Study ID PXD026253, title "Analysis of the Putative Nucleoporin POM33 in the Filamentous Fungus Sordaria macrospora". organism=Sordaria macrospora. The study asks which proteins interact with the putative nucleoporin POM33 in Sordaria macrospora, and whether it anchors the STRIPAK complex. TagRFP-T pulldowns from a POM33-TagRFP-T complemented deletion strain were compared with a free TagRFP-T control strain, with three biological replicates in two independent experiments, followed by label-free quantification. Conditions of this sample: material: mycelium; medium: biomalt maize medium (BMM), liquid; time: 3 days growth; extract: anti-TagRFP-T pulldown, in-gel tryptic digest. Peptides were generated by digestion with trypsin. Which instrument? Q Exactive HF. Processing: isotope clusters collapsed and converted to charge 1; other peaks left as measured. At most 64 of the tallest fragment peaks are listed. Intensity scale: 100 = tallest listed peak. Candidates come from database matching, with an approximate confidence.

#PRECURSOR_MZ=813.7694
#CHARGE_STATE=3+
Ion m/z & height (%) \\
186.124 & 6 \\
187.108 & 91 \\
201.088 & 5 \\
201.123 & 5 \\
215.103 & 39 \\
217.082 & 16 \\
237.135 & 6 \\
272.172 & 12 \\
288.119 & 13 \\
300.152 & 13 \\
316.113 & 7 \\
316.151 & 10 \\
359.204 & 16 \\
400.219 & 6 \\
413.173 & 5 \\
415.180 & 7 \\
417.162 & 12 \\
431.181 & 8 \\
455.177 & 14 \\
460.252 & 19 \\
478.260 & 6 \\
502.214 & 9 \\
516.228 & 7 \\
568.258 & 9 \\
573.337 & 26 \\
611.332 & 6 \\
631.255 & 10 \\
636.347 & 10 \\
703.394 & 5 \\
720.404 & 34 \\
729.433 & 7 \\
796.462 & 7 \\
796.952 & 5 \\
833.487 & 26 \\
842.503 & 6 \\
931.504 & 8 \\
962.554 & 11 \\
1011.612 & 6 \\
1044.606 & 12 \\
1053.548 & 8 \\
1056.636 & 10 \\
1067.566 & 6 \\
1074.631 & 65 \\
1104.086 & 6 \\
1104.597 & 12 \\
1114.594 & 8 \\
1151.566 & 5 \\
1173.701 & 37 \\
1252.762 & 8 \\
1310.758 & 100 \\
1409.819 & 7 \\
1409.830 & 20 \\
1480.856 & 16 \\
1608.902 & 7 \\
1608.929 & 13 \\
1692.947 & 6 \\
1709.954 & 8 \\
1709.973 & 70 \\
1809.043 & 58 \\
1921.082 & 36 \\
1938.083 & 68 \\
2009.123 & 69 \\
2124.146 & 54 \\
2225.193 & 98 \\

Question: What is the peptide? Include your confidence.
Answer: {"DVTDAEVTQAVHVLQLFLTSPR": 0.99}

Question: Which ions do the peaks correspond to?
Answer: 187.108 a2 | 201.088 internal AE | 201.123 internal VT | 215.103 b2 | 217.082 internal TD | 237.135 internal VH | 272.172 y2 | 288.119 internal TDA | 316.113 internal DAE | 316.151 b3 | 359.204 y3 | 400.219 internal VTQA | 415.180 internal DAEV | 417.162 internal TDAE | 431.181 b4 | 460.252 y4 | 502.214 b5 | 573.337 y5 | 631.255 b6 | 720.404 y6 | 833.487 y7 | 1074.631 y9 | 1104.086 y20-H2O++ | 1104.597 y20-NH3++ | 1173.701 y10 | 1310.758 y11 | 1409.830 y12 | 1480.856 y13 | 1608.929 y14 | 1692.947 y15-NH3 | 1709.973 y15 | 1809.043 y16 | 1938.083 y17 | 2009.123 y18 | 2124.146 y19 | 2225.193 y20

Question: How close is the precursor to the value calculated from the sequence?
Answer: The calculated m/z comes out at 813.7675, for an error of +2.4 ppm.

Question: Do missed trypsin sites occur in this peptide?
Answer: None present.

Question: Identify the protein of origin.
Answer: Coatomer subunit gamma (SMACR_05435, A0A8S8ZPL8), residues 296 to 317.